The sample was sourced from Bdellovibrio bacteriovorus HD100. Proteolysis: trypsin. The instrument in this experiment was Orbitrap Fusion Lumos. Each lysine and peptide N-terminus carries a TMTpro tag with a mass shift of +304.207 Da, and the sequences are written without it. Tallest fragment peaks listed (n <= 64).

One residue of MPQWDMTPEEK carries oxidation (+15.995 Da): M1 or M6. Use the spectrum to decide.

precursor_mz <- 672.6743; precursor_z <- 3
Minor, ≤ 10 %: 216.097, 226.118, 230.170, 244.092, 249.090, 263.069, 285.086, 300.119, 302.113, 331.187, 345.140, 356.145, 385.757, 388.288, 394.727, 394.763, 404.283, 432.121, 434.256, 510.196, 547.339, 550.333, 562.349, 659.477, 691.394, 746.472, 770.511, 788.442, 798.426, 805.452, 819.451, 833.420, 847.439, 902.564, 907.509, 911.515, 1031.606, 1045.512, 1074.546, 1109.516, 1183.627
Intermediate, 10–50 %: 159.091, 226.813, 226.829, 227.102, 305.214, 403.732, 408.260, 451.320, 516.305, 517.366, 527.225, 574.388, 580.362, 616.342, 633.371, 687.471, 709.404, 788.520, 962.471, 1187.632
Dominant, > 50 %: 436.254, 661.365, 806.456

With the modification on M6 there is a fit to b1 at 436.254, b3 at 661.365 and b5 at 962.471; with it on M1 there is not. M6 bears the modification, and the peptide is MPQWDM[Oxidation]TPEEK.

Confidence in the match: high, 99%
Fragment ions: W immonium (159.09), internal PQ (226.12), internal PE (227.10), internal M[Oxidation]T (249.09), internal DM[Oxidation] (263.07), internal WD (302.11), whole tag (305.21), internal PEE (356.15), y4-H2O++ (394.73), y4++ (403.73), a1 (408.26), b1 (436.25), y1 (451.32), internal PQWD (527.23), y2-H2O (562.35), y2 (580.36), a3 (633.37), b3 (661.37), y3-H2O (691.39), y3 (709.40), y4-H2O (788.44), y4 (806.46), a4 (819.45), b4 (847.44), y5 (907.51), b5 (962.47), b6-CH4SO (1045.51), b6 (1109.52)